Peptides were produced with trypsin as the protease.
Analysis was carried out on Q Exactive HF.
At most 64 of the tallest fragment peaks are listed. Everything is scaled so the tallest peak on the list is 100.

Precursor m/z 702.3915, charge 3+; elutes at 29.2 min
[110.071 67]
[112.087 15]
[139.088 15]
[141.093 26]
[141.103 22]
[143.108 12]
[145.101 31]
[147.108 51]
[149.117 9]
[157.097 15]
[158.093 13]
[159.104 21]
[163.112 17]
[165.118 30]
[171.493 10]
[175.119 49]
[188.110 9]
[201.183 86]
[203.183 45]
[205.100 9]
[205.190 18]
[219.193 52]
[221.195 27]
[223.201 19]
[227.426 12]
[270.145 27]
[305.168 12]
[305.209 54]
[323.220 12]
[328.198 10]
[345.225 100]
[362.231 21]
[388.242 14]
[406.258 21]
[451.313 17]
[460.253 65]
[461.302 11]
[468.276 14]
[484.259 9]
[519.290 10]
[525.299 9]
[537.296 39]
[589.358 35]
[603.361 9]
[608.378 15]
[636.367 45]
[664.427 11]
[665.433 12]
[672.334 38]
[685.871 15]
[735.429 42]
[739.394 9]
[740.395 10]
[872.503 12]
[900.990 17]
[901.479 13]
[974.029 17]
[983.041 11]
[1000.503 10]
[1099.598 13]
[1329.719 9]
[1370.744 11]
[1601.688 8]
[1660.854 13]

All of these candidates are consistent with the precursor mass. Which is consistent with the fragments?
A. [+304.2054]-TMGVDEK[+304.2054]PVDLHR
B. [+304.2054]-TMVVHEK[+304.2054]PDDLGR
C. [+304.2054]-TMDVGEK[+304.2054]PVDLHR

It is B, [+304.2054]-TMVVHEK[+304.2054]PDDLGR. Matches (b and y ions) = 3 for A, 11 for B and 3 for C.

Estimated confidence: confident, 99%
Peak labels: 110.071 imm H, 112.087 imm R-NH3, 158.093 y1-NH3, 175.119 y1, 328.198 y3-NH3, 345.225 y3, 406.258 b1, 460.253 y4, 519.290 b2-H2O, 537.296 b2, 608.378 a3, 636.367 b3, 672.334 y6, 685.871 y9 2+, 735.429 b4, 872.503 b5, 1370.744 y9